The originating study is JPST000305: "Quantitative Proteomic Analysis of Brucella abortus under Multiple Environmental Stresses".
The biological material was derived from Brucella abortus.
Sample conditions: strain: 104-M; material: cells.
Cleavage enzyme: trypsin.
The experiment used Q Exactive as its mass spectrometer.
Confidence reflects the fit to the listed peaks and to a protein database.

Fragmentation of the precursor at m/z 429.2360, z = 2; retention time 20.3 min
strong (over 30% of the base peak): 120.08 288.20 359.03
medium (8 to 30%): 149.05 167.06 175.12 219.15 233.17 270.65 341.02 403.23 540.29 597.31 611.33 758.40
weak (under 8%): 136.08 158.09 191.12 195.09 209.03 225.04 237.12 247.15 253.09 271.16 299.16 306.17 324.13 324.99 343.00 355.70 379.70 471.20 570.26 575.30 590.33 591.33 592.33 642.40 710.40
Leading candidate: VFAHDIR, 0.99
Modifications: none | Theoretical neutral mass: 856.4555 Da | Share of listed intensity explained: 42% | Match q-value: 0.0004 | Source protein: Carbohydrate kinase, PfkB family (BruAb1_0165, Q57FK7) | Protein positions: 89-95 | Species: Brucella abortus | Observed mass: 856.457 Da | Order not shown by the fragments: none
Interpreted peaks: 120.08 Imm-F | 158.09 y1-NH3 | 175.12 y1 | 247.15 b2 | 253.09 internal-HD | 270.65 y4²⁺ | 288.20 y2 | 306.17 y5²⁺ | 324.13 internal-AHD | 379.70 y6²⁺ | 403.23 y3 | 471.20 internal-FAHD | 540.29 y4 | 570.26 b5 | 611.33 y5 | 758.40 y6